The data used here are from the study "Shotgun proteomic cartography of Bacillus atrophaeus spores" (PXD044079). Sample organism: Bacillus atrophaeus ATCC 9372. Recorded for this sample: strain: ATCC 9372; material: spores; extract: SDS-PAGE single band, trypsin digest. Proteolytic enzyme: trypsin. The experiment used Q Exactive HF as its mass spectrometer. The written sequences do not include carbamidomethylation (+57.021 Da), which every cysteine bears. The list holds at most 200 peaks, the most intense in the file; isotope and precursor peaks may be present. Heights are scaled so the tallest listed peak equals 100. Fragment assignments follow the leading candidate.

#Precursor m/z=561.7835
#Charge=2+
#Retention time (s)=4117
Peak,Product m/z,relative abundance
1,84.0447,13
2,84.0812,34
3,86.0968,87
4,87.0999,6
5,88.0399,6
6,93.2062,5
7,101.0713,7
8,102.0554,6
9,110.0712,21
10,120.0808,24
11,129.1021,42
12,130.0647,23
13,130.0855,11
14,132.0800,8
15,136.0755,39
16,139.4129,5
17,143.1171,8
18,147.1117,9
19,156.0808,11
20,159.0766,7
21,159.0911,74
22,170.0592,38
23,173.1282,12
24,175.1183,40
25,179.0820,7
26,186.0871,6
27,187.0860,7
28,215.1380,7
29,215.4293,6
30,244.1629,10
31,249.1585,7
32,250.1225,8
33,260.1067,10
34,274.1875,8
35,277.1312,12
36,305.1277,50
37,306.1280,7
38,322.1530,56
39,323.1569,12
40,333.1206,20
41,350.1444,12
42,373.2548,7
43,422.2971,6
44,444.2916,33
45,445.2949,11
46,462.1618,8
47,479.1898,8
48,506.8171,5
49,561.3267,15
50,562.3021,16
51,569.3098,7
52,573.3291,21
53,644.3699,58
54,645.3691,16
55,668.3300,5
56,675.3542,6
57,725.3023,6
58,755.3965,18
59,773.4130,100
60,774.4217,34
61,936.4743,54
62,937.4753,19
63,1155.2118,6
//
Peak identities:
175.1183,y1 +R
274.1875,y2 +V
373.2548,y3 +V
444.2916,y4 +A
573.3291,y5 +E
644.3699,y6 +A
773.4130,y7 +E
936.4743,y8 +Y
350.1444,b2 +WY
479.1898,b3 +E
755.3965,y7-H2O
322.1530,a2
84.0447,imm. E-H2O
102.0554,imm. E
136.0755,imm. Y
159.0911,imm. W
323.1569,a2 M+1
445.2949,y4 M+1
645.3691,y6 M+1
774.4217,y7 M+1
937.4753,y8 M+1
Match: WYEAEAVVR
Conf.: secure
Elemental formula: C52H75N13O15; Calculated monoisotopic mass: 1121.5506 Da; Error: +1.7 ppm; Matched intensity: 51%; Cleavages seen: 8 of 8; Taxon: Bacillus atrophaeus; Residues the ladder does not order: none